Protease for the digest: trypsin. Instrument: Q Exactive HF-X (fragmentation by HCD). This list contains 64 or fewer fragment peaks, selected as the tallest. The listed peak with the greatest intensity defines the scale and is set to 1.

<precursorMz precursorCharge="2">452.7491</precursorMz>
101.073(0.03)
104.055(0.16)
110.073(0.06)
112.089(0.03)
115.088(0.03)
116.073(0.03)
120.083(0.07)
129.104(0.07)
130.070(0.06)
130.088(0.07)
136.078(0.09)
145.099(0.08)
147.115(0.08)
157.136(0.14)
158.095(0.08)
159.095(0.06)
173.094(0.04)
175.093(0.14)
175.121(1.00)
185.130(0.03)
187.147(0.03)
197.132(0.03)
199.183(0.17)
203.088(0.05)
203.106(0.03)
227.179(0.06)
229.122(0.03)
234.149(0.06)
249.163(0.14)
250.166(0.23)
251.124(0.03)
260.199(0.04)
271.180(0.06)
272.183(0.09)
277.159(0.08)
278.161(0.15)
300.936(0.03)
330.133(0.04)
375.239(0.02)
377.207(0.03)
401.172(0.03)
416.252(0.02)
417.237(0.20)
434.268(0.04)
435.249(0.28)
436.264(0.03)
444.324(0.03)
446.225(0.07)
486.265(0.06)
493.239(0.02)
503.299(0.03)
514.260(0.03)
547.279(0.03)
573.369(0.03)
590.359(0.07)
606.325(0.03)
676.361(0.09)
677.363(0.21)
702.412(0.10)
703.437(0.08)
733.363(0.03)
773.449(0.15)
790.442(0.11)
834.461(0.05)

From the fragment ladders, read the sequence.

Precursor m/z = 452.7491, charge = 2+, neutral mass = 903.484 Da.

Stepping through the y ions from the C-terminus, beginning from water plus a proton (19.018):
y1 147.115: +128.097 = K
y2 260.199: +113.084 = L/I
y4 444.324: +184.125 = a gap (could be A + L/I, in either order)
y5 573.369: +129.045 = E
y6 702.412: +129.043 = E
y7 773.449: +71.037 = A
From: last y ion; to: whole peptide (MH+); difference: 131.04 = M

Putting the steps together: MAEE<gap 184.125>LK. This is not a full sequence. Leu and Ile weigh the same, so both are written L.

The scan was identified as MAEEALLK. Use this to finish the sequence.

184.125 = AL (calculated 184.121)
The whole peptide comes to 903.474 Da, against 903.484 measured.

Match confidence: 0.99
Annotated peaks: 147.115: y1 | 260.199: y2 | 444.324: y4 | 573.369: y5 | 702.412: y6 | 773.449: y7 | 203.088: b2 | 129.104: y1-H2O | 130.088: y1-NH3 | 175.093: a2 | 104.055: Imm-M